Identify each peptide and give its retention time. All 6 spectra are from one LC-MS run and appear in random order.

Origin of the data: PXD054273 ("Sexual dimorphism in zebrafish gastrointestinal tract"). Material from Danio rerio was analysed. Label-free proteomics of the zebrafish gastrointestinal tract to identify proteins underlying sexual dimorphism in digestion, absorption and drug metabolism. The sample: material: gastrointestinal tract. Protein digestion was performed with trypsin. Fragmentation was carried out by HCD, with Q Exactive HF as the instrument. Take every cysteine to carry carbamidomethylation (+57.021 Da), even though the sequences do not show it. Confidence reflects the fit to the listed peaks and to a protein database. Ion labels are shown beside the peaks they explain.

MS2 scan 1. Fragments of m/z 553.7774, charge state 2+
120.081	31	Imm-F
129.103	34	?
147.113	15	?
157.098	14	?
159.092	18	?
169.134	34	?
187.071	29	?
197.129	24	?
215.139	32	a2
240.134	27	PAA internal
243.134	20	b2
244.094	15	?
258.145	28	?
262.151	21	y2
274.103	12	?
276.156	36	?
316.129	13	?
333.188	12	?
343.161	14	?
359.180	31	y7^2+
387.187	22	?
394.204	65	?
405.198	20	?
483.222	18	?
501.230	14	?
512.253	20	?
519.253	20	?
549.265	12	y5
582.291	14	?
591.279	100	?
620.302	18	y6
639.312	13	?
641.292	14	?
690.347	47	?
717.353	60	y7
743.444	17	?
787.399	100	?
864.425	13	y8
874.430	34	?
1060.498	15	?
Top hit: EIFPAATDSR (very strong)
Another precursor seems to contribute: EKNEVGESPVWEEK (3+, m/z 553.93): y1 147.11, b2 258.15, y2 276.16, y3 405.20, b4 501.23, y4 591.28, y5 690.35, y6 787.40, y7 874.43, y9 1060.50
Retention time: 27.4 min

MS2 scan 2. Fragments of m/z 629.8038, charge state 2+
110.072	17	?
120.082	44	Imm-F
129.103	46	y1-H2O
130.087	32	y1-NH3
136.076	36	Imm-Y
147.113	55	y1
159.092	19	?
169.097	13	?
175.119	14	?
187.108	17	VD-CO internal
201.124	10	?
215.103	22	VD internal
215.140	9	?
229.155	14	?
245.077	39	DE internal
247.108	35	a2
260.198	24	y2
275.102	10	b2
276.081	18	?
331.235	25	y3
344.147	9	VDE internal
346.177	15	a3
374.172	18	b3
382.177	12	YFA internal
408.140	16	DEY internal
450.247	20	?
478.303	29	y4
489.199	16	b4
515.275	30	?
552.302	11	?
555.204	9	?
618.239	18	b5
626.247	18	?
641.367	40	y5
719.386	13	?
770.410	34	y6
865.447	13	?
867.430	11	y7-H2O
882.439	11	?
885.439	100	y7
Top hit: [-17.0265]-QYVDEYFAIK (very strong)
Retention time: 72.1 min

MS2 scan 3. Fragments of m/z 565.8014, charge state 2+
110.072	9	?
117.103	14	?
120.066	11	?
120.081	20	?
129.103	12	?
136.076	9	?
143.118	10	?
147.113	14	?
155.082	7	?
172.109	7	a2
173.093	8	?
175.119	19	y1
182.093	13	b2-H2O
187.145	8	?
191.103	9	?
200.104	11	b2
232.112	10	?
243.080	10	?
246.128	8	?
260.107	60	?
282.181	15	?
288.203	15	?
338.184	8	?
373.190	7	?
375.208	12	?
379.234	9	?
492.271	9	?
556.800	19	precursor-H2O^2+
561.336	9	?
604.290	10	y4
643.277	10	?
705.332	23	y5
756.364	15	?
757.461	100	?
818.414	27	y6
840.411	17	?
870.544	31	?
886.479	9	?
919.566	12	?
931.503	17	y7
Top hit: QAILTQWDR (very strong)
Another precursor seems to contribute: VCLPVTVVSR (2+, m/z 565.32): b2 260.11, b3 373.19, y5 561.34, y7 757.46, y8 870.54
Retention time: 46.2 min

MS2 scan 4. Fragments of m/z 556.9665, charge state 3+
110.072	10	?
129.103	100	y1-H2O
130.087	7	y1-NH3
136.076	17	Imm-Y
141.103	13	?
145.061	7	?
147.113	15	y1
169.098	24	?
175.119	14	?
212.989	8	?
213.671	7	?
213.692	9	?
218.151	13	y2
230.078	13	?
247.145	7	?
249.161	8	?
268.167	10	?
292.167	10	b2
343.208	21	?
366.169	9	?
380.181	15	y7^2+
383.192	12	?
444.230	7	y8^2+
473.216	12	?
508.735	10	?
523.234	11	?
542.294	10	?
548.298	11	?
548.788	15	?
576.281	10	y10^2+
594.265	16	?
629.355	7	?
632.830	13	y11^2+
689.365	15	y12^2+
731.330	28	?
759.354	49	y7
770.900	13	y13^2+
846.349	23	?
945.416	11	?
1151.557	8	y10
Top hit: KYIITYKPEEGEAK (very strong)
Retention time: 20.8 min

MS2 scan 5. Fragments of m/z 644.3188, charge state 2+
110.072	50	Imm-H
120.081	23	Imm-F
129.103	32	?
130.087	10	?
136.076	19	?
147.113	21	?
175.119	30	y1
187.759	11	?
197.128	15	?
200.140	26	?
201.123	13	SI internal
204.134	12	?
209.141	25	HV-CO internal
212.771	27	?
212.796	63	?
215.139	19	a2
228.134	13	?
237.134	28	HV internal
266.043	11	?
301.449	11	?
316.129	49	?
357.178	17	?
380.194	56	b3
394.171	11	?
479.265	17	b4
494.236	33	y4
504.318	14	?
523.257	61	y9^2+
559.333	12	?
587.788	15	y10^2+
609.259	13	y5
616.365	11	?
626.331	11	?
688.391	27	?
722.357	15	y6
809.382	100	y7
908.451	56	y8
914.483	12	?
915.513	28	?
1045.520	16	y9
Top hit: IEHVSIDGFDR (very strong)
Retention time: 40.2 min

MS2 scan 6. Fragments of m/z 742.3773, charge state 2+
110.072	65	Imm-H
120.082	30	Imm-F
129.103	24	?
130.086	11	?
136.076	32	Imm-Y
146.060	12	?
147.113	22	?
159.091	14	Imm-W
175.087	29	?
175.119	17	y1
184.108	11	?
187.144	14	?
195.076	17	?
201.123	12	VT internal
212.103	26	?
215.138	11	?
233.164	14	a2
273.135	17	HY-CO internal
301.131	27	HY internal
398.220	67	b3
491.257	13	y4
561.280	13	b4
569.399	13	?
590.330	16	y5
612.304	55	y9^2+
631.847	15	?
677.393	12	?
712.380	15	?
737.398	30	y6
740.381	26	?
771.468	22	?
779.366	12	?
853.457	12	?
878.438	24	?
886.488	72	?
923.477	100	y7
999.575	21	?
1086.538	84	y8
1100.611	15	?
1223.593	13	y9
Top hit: FLHYWFVTSQR (very strong)
Retention time: 70.0 min